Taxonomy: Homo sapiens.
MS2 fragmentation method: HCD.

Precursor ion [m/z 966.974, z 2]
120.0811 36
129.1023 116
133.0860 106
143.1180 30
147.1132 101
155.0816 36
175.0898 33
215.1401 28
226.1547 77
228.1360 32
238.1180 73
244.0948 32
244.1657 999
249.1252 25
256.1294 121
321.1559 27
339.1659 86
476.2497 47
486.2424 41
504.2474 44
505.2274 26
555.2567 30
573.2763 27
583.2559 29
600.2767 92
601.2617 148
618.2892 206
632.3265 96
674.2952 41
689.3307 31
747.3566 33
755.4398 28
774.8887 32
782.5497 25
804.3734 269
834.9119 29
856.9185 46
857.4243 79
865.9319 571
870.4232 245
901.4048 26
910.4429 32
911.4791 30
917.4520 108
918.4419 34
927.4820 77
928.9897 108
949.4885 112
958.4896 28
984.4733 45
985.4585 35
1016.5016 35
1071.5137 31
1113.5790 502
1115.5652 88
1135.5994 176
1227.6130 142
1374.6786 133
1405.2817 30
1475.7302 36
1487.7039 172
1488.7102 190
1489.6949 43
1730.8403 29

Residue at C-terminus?
Lysine [K].

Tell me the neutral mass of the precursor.
1931.933 Da, found by subtracting 1.00728 from the m/z and multiplying the difference by 2.

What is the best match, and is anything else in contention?
MAPGTTFNPVIGDSSVDPK
Probability: 0.99

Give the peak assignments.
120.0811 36 immonium F
129.1023 116 y1-H2O
133.0860 106 n/a
143.1180 30 n/a
147.1132 101 y1
155.0816 36 internal PG
175.0898 33 a2
215.1401 28 n/a
226.1547 77 y2-H2O
228.1360 32 n/a
238.1180 73 internal PGT-H2O
244.0948 32 n/a
244.1657 999 y2
249.1252 25 internal TF
256.1294 121 internal PGT
321.1559 27 n/a
339.1659 86 n/a
476.2497 47 n/a
486.2424 41 n/a
504.2474 44 internal PGTTF
505.2274 26 n/a
555.2567 30 n/a
573.2763 27 n/a
583.2559 29 n/a
600.2767 92 n/a
601.2617 148 n/a
618.2892 206 internal PGTTFN
632.3265 96 y6
674.2952 41 n/a
689.3307 31 n/a
747.3566 33 y7
755.4398 28 n/a
774.8887 32 n/a
782.5497 25 n/a
804.3734 269 y8
834.9119 29 n/a
856.9185 46 y17-H2O(2+)
857.4243 79 y17-NH3(2+)
865.9319 571 y17(2+)
870.4232 245 n/a
901.4048 26 n/a
910.4429 32 n/a
911.4791 30 n/a
917.4520 108 y9
918.4419 34 n/a
927.4820 77 n/a
928.9897 108 n/a
949.4885 112 n/a
958.4896 28 n/a
984.4733 45 n/a
985.4585 35 n/a
1016.5016 35 b10
1071.5137 31 n/a
1113.5790 502 y11
1115.5652 88 n/a
1135.5994 176 n/a
1227.6130 142 y12
1374.6786 133 y13
1405.2817 30 n/a
1475.7302 36 y14
1487.7039 172 n/a
1488.7102 190 n/a
1489.6949 43 n/a
1730.8403 29 y17

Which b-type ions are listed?
b10.

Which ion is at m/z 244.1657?
m/z 244.1657 is assigned as y2, that is, the last 2 residues (PK), charge 1+.

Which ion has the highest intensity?
m/z 244.1657 corresponds to y2, i.e. the last 2 residues (PK), charge 1+.

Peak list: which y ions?
y1, y2, y6, y7, y8, y9, y11, y12, y13, y14 and y17.